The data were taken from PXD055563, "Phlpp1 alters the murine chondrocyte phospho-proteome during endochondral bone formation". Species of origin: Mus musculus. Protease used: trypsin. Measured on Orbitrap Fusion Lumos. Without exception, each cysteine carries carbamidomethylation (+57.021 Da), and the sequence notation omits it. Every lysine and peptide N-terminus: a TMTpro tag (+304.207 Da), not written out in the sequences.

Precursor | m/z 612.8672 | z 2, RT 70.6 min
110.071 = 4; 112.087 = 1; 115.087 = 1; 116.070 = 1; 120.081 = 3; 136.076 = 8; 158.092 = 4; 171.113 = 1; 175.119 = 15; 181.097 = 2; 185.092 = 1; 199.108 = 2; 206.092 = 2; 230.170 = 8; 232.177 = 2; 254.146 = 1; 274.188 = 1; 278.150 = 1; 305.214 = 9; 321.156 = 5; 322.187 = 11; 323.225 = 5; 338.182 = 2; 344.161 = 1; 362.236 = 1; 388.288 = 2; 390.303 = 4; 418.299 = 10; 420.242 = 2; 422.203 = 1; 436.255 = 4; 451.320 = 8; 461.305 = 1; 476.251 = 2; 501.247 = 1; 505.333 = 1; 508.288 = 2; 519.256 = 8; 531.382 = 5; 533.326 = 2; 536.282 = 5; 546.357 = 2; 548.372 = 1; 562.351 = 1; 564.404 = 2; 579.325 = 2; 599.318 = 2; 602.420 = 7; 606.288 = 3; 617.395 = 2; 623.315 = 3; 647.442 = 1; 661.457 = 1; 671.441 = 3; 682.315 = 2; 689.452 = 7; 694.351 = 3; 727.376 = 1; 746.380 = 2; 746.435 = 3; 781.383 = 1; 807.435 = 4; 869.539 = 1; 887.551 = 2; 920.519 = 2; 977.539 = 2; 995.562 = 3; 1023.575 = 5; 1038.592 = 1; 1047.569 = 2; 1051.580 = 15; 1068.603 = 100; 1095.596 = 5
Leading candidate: LLASPTYR [99%]
Molecular formula: C50[13C]7H94N12[15N]2O15
Precursor mass error: -0.0 ppm
Source protein: Ribosome biogenesis protein SLX9 homolog (Slx9, P58468)
Precursor neutral mass: 1223.720 Da
Residues whose order the peaks leave open: P5-T6
Peak annotations:
m/z 175.119: y1+
m/z 418.299: b1+
m/z 305.214: intact tag
m/z 519.256: y4-NH3+
m/z 136.076: immonium Y
m/z 689.452: b4+
m/z 602.420: b3+
m/z 531.382: b2+
m/z 321.156: y2-NH3+
m/z 536.282: y4+
m/z 807.435: y7+
m/z 390.303: a1+
m/z 158.092: y1-NH3+
m/z 694.351: y6+
m/z 623.315: y5+
m/z 606.288: y5-NH3+
m/z 671.441: b4-H2O+
m/z 338.182: y2+
m/z 887.551: b6+
m/z 112.087: immonium R-NH3
m/z 869.539: b6-H2O+
m/z 422.203: y3-NH3+
m/z 661.457: a4+